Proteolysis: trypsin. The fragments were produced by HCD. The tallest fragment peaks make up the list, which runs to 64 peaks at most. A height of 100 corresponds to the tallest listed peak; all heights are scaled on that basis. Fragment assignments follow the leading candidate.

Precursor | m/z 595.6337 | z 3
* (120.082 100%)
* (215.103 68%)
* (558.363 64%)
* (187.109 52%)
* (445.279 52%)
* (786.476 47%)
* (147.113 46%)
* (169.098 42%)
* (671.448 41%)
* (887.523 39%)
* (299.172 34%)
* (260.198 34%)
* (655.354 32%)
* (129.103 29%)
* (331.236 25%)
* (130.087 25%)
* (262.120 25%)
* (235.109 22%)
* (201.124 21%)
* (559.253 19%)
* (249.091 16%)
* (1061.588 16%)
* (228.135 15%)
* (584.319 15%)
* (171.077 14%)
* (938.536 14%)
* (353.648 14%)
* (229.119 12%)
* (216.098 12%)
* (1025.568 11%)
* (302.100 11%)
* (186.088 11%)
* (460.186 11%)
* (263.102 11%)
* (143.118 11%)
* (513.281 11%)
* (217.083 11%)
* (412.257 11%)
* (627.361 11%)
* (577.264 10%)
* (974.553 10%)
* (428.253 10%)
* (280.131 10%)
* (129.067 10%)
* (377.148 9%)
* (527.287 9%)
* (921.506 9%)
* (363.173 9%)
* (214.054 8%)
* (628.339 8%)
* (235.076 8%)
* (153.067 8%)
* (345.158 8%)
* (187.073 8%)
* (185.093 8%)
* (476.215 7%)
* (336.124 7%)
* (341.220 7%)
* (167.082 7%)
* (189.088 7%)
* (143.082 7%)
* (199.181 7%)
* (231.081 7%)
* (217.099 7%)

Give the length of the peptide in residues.
Peptide length = 16 residues.

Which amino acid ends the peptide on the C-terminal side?
Lysine [K].

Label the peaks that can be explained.
147.113  y1 +K
260.198  y2 +L
331.236  y3 +A
445.279  y4 +N
558.363  y5 +L
671.448  y6 +L
786.476  y7 +D
887.523  y8 +T
974.553  y9 +S
1061.588  y10 +S
215.103  b2 +VD
476.215  b4 +FN
577.264  b5 +T
129.103  y1-H2O
130.087  y1-NH3
428.253  y4-NH3
559.253  b5-H2O
187.109  a2
171.077  int. ST-H2O
186.088  int. NA
189.088  int. ST
201.124  int. DL-CO
216.098  int. NT
217.083  int. TD
228.135  int. LN
229.119  int. DL
231.081  int. TM[+15.9949]-H2O
235.076  int. M[+15.9949]S
235.109  int. DF-CO
249.091  int. TM[+15.9949]
262.120  int. FN
263.102  int. DF
299.172  int. LNA
336.124  int. TM[+15.9949]S
341.220  int. LLN
377.148  int. DFN
412.257  int. LLNA
120.082  imm(F)

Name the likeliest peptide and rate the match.
VDFNTM[+15.9949]SSTDLLNALK
Confidence in the match: 0.99

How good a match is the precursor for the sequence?
Calculated m/z: 595.6293; error: +7.3 ppm.

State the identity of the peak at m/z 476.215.
The signal at m/z 476.215 is annotated b4: the first 4 residues (VDFN), charge 1+.

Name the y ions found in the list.
y1, y2, y3, y4, y5, y6, y7, y8, y9 and y10.